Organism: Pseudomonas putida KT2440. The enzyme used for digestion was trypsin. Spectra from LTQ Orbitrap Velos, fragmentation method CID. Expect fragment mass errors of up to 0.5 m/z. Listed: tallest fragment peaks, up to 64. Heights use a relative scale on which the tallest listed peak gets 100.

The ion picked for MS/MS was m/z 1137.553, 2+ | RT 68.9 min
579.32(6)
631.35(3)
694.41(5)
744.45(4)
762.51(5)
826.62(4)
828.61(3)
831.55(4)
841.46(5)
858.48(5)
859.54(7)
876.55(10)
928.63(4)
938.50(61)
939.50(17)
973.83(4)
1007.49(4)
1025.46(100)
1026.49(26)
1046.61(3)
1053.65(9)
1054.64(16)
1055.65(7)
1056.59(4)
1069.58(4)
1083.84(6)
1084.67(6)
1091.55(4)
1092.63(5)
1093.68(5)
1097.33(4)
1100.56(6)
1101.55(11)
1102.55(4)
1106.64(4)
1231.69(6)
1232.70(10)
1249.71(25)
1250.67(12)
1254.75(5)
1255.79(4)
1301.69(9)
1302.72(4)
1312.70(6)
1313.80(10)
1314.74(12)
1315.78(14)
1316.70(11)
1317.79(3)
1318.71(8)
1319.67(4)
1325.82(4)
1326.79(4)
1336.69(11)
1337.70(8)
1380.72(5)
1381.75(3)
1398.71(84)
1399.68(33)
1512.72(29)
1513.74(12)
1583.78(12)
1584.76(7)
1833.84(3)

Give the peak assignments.
y4+ at 579.32; y5+ +D at 694.41; y6+ +F at 841.46; y7+ +P at 938.50; y8+ +S at 1025.46; y10+ +YL at 1301.69; y11+ +P at 1398.71; y12+ +N at 1512.72; y13+ +A at 1583.78; y15+ +SY at 1833.84; b7+ at 762.51; b8+ +N at 876.55; b11+ +PYL at 1249.71; b12+ +S at 1336.69; y8-H2O+ at 1007.49; y11-H2O+ at 1380.72; b7-H2O+ at 744.45; b8-H2O+ at 858.48; b8-NH3+ at 859.54; b11-H2O+ at 1231.69; b11-NH3+ at 1232.70; b12-H2O+ at 1318.71; y7+ isotope at 939.50; y8+ isotope at 1026.49; b11+ isotope at 1250.67; y10+ isotope at 1302.72; b12+ isotope at 1337.70; y11+ isotope at 1399.68; y12+ isotope at 1513.74; y13+ isotope at 1584.76

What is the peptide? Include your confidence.
IVDLSYANPYLSPFDEFQR (0.99)

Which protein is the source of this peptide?
Electron transfer flavoprotein-ubiquinone oxidoreductase (PP_4203, Q88F95), residues 273 to 291.

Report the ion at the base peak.
At m/z 1025.46 the ion is y8+, which denotes the last 8 residues (SPFDEFQR), charge 1+.

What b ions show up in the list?
b7, b8, b11 and b12.